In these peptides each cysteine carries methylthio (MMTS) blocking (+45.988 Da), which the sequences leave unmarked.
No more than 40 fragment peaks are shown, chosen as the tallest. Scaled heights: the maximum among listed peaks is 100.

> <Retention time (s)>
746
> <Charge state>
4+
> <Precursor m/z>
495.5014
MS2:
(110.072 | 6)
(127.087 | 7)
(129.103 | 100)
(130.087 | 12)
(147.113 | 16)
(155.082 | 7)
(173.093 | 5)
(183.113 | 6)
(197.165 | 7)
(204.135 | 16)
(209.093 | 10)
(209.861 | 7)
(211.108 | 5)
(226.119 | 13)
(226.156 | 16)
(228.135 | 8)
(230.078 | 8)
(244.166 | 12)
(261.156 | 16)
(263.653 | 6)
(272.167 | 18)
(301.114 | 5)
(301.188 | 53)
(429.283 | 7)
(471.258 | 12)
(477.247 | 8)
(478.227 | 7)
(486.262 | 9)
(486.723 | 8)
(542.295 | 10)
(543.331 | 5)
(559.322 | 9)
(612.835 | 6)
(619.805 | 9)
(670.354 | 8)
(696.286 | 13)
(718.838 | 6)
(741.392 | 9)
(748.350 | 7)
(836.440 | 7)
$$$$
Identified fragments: 147.113 y1; 204.135 y2; 301.188 y3; 429.283 y4; 543.331 y5; 272.167 y5^2; 619.805 y11^2; 471.258 b4; 542.295 b5; 670.354 b6; 741.392 b7; 718.838 b13^2; 129.103 y1-H2O; 130.087 y1-NH3; 263.653 y5-NH3^2; 301.114 int. NDA; 696.286 int. PKEEDN(-nh3)
Best candidate: KLNDAQAPKEEDN(-nh3)NKPGK
Probability: 0.60
Alternatives: KLNDAQAPKEEDNN(-nh3)KPGK - 0.10; other - 0.30
Precursor neutral mass: 1977.976 Da

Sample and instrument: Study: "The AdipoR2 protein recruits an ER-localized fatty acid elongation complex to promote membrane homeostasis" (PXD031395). The study covers Caenorhabditis elegans and Homo sapiens. The sample: strain: HEK293; material: cells; extract: anti-HA immunoprecipitate; method: Q Exactive HF, HCD. The digesting enzyme was trypsin. Fragmented using HCD.